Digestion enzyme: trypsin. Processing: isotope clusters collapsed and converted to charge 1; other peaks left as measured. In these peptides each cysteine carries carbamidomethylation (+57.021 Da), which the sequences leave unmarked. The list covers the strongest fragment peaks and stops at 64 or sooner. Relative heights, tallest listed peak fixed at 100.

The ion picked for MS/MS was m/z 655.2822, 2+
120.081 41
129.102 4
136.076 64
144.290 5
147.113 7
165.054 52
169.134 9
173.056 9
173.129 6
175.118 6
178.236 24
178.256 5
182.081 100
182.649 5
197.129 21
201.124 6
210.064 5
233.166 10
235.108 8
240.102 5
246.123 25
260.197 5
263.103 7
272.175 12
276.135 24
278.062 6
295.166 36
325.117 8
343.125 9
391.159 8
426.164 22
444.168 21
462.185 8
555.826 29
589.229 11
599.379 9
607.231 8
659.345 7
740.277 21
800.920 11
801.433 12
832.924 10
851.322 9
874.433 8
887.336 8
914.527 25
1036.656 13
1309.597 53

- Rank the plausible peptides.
  DGSTTYDFQLY, 0.99

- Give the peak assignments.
  imm F (120.08), imm Y (136.08), b(2) (173.06), y(1) (182.08), y(2) (295.17), b(4)-H2O (343.13), DFQ internal (391.16), YDF internal (426.16), b(5)-H2O (444.17), b(5) (462.19), b(6)-H2O (607.23), b(7) (740.28), b(8) (887.34)